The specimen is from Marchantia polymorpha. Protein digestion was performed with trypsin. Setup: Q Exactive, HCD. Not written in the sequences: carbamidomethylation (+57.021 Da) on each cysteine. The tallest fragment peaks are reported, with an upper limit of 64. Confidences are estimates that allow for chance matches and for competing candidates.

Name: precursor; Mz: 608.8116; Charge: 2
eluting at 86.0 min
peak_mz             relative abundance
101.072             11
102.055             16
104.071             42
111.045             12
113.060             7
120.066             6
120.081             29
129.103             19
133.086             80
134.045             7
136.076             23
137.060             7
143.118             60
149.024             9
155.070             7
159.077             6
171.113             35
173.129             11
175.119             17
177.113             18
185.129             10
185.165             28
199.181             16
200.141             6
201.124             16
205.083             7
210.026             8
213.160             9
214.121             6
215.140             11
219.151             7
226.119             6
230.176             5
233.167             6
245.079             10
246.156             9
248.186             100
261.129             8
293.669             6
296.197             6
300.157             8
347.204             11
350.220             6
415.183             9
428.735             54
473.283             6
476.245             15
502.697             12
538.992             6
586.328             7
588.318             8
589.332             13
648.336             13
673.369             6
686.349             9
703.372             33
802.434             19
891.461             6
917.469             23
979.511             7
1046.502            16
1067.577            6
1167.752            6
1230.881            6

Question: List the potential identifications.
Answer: GLEDVNLETAR (secure)

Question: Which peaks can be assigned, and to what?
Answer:
175.119 y1
246.156 y2
347.204 y3
476.245 y4
589.332 y5
703.372 y6
802.434 y7
917.469 y8
1046.502 y9
171.113 b2
300.157 b3
415.183 b4
686.349 y6-NH3
143.118 a2
102.055 immonium E